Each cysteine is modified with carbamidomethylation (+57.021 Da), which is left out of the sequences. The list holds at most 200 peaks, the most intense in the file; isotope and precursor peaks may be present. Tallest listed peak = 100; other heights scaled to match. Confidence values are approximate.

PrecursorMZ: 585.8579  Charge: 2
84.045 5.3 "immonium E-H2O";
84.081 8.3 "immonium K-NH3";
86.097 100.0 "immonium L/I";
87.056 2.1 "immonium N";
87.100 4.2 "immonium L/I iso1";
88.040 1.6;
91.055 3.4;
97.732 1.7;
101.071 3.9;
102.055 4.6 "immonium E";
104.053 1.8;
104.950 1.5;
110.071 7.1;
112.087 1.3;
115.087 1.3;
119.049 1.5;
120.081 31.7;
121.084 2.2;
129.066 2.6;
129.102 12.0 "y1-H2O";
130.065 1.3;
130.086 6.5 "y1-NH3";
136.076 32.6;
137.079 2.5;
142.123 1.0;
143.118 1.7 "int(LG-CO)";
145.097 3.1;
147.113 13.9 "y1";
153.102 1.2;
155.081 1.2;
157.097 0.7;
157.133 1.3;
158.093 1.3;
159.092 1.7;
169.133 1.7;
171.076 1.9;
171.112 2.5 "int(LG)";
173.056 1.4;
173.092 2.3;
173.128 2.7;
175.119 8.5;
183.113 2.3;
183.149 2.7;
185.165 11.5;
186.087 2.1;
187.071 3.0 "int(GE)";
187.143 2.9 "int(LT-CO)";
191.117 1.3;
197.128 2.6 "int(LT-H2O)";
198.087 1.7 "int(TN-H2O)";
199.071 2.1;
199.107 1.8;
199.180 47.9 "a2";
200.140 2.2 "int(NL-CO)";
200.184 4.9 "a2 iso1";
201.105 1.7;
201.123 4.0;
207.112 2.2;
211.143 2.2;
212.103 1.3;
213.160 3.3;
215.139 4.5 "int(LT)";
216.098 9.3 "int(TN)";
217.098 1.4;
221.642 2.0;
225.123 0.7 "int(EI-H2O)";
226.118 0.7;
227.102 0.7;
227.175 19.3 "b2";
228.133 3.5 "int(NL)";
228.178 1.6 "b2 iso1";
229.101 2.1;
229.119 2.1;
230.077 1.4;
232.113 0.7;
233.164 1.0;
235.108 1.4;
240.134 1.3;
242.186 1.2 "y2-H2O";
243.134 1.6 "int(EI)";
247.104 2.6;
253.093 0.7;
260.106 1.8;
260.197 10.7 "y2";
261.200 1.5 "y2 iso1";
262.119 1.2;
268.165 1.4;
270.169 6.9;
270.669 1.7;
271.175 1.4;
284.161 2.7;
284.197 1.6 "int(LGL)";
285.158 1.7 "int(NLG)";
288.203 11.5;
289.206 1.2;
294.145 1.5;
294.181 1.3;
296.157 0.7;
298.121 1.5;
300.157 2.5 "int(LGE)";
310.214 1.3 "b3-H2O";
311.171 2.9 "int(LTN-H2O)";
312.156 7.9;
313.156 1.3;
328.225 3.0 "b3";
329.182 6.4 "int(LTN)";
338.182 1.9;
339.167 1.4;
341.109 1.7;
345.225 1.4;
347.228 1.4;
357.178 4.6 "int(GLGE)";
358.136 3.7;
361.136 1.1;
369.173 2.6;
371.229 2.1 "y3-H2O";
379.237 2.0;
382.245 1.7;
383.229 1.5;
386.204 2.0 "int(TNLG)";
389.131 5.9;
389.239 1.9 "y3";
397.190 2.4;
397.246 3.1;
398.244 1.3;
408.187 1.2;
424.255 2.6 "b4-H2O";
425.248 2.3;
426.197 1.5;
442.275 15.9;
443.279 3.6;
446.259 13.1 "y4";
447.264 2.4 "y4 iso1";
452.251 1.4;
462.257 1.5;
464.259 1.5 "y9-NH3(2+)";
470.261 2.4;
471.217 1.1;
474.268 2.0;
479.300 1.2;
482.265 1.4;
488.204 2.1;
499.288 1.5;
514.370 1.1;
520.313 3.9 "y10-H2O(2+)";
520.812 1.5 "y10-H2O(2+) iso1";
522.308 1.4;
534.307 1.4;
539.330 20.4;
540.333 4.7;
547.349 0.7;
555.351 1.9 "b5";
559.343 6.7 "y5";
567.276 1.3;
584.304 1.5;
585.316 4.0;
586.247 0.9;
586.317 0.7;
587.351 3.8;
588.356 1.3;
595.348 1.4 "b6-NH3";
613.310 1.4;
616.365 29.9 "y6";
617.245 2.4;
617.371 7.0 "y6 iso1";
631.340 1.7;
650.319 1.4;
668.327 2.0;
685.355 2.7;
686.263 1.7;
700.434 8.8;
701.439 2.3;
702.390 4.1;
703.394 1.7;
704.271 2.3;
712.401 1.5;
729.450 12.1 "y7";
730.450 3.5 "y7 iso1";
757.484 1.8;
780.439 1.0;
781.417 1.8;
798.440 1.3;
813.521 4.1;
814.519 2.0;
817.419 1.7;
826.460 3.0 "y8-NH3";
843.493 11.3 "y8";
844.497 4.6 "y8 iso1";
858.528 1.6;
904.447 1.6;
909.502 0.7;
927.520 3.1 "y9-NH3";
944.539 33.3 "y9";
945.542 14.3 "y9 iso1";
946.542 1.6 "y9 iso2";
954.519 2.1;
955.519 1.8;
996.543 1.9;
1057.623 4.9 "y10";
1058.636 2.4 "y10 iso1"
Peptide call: LLTNLGLGEIK
Probability correct: 99%
Modified residues: none
Molecular formula: C53H95N13O16
Error: -0.6 ppm
Intensity explained: 54%
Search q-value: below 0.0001
Protein match: Zinc transporter ZIP10 (Slc39a10, Q6P5F6)
Species: Mus musculus
Probable second peptide in the scan: VITAFNDGLNHLDSLK (3+), giving 213.160 b2, 347.228 y3, 462.257 y4, 712.401 y6, 996.543 y9

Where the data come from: The sample was obtained from Mus musculus. Sample details: material: whole brain; genotype: wild type (Grb2 fl/fl control). The peptides come from proteins digested with trypsin. Spectra from Q Exactive Plus, fragmentation method HCD.